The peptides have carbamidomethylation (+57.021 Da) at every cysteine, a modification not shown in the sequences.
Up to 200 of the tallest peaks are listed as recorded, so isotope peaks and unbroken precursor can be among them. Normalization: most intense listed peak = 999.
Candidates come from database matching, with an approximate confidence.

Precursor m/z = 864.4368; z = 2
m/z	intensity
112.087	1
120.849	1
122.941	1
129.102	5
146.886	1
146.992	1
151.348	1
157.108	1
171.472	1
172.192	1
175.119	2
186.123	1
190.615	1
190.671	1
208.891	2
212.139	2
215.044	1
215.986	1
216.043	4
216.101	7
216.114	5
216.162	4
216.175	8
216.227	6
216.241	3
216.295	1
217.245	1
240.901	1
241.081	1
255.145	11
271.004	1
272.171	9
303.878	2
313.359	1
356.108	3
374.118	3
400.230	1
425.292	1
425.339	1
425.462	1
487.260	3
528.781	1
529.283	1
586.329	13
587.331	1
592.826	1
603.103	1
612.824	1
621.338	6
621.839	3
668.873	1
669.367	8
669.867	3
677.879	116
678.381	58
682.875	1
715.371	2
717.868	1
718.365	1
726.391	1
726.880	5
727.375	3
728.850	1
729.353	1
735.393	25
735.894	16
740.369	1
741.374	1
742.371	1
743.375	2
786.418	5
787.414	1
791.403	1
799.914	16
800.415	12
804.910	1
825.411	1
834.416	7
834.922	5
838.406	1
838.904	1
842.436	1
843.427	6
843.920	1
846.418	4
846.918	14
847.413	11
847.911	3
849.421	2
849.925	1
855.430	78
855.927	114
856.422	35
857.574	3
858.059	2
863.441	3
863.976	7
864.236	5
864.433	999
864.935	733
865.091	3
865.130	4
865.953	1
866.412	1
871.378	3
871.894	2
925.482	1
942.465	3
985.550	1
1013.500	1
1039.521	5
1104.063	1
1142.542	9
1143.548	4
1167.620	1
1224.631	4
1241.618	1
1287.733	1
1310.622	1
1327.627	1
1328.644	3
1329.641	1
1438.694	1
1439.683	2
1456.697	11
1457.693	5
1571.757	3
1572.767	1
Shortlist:
  EEDIGKNRAEVSQPR (confident, 99%)
Mods: none
Theoretical neutral mass: 1726.8598 Da
Share of listed intensity explained: 93%
Bonds covered: 13 of 14
From protein: Ubiquitin-like modifier-activating enzyme 1 (UBA1, P22314)
Residues: 120-134
Order taken from the database: N7-R8
Peaks accounted for:
- immonium R-NH3, 112.087
- y(1)-H2O, 157.108
- y(1), 175.119
- int(GK), 186.123
- b(2)-H2O, 241.081
- y(2)-NH3, 255.145
- y(2), 272.171
- b(3)-H2O, 356.108
- b(3), 374.118
- y(3), 400.230
- y(4), 487.260
- y(9)++, 528.781
- y(9)++ isotope, 529.283
- y(5), 586.329
- y(5) isotope, 587.331
- y(10)++, 592.826
- y(11)-NH3++, 612.824
- y(11)++, 621.338
- y(11)++ isotope, 621.839
- y(12)-H2O++, 668.873
- y(12)-NH3++, 669.367
- y(12)-NH3++ isotope, 669.867
- y(12)++, 677.879
- y(12)++ isotope, 678.381
- y(6), 715.371
- y(13)-H2O++, 726.391
- y(13)-NH3++, 726.880
- y(13)-NH3++ isotope, 727.375
- b(13)++, 728.850
- b(13)++ isotope, 729.353
- y(13)++, 735.393
- y(13)++ isotope, 735.894
- y(14)-NH3++, 791.403
- y(14)++, 799.914
- y(14)++ isotope, 800.415
- prec-H2O++, 855.430
- prec-NH3++, 855.927
- prec-NH3++ isotope, 856.422
- prec++, 864.433
- prec++ isotope, 864.935
- y(8)-NH3, 925.482
- b(8), 942.465
- b(9), 1013.500
- y(9)-NH3, 1039.521
- b(10), 1142.542
- b(10) isotope, 1143.548
- y(10)-NH3, 1167.620
- y(11)-NH3, 1224.631
- b(11), 1241.618
- b(12)-H2O, 1310.622
- b(12), 1328.644
- b(12) isotope, 1329.641
- b(13)-H2O, 1438.694
- b(13)-NH3, 1439.683
- b(13), 1456.697
- b(13) isotope, 1457.693

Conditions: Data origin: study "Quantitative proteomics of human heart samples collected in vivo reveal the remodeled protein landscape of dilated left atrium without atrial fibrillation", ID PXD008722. Organism of origin: Homo sapiens. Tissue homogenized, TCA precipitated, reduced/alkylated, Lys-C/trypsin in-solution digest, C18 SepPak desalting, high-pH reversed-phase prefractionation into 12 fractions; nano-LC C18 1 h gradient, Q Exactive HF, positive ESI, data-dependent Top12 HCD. Sample details: material: right atrium biopsy; clinical group: mitral valve regurgitation; fraction: 9. Digestion enzyme: trypsin. Fragmentation mode: HCD.